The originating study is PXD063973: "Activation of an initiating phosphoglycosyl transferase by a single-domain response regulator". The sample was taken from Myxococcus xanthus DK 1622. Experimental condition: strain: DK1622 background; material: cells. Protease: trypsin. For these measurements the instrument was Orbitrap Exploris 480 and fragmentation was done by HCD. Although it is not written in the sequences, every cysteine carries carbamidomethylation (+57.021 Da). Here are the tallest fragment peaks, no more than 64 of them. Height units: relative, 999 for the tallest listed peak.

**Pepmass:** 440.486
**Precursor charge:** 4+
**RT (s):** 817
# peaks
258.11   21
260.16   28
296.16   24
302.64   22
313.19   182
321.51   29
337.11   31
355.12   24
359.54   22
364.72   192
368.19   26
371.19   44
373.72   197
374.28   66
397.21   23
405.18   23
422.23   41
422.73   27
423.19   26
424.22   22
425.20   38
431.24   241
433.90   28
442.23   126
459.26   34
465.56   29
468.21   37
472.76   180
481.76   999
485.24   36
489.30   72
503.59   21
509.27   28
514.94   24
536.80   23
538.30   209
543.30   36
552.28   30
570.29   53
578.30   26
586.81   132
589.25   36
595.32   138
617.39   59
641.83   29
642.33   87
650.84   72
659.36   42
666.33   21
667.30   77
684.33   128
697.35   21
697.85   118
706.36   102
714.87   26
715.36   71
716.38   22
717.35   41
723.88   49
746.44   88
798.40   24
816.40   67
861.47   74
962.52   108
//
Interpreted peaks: [(374.28, "y_3"), (489.30, "y_4"), (617.39, "y_5"), (746.44, "y_6"), (373.72, "y_6²⁺"), (861.47, "y_7"), (431.24, "y_7²⁺"), (962.52, "y_8"), (481.76, "y_8²⁺"), (321.51, "y_8³⁺"), (538.30, "y_9²⁺"), (595.32, "y_10²⁺"), (659.36, "y_11²⁺"), (723.88, "y_12²⁺"), (313.19, "b_3"), (442.23, "b_4"), (684.33, "b_6"), (364.72, "y_6-H2O²⁺"), (422.23, "y_7-H2O²⁺"), (422.73, "y_7-NH3²⁺"), (472.76, "y_8-H2O²⁺"), (586.81, "y_10-NH3²⁺"), (650.84, "y_11-NH3²⁺"), (714.87, "y_12-H2O²⁺"), (715.36, "y_12-NH3²⁺"), (296.16, "b_3-NH3"), (424.22, "b_4-H2O"), (425.20, "b_4-NH3"), (552.28, "b_5-H2O"), (667.30, "b_6-NH3"), (798.40, "b_14-NH3²⁺"), (258.11, "int EQ"), (371.19, "int QLE"), (485.24, "int LEQN")]
Rank 1: AQLEQNITDEKDKVK
ID confidence: 99%
PTMs: none; Matched intensity: 78%; Bonds covered: 10 of 14; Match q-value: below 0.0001; Organism: Myxococcus xanthus